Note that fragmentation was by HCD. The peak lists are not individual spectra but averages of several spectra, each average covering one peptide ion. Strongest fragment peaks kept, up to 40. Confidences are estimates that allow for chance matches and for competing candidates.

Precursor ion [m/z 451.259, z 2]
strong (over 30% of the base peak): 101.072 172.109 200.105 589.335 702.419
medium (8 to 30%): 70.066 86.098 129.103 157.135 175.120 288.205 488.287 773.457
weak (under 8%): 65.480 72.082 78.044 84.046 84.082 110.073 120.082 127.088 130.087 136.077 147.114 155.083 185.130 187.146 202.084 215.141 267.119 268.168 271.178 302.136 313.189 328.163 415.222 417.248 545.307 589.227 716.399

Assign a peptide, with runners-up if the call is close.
{"[Carbamidomethyl]-AAITAEIR": "95%"}

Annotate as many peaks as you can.
84.046 imm. E-H2O
86.098 imm. L/I
101.072 a1
157.135 int(AI-CO)
172.109 a2
175.120 y1
185.130 int(AI)
187.146 int(IT-CO)
200.105 b2
215.141 int(IT)
271.178 y2-NH3
288.205 y2
302.136 int(TAE)
313.189 b3
415.222 int(ITAE)
417.248 y3
488.287 y4
589.335 y5
702.419 y6
773.457 y7

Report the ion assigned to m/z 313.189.
That's b3 at m/z 313.189, in other words the first 3 residues (AAI), charge 1+.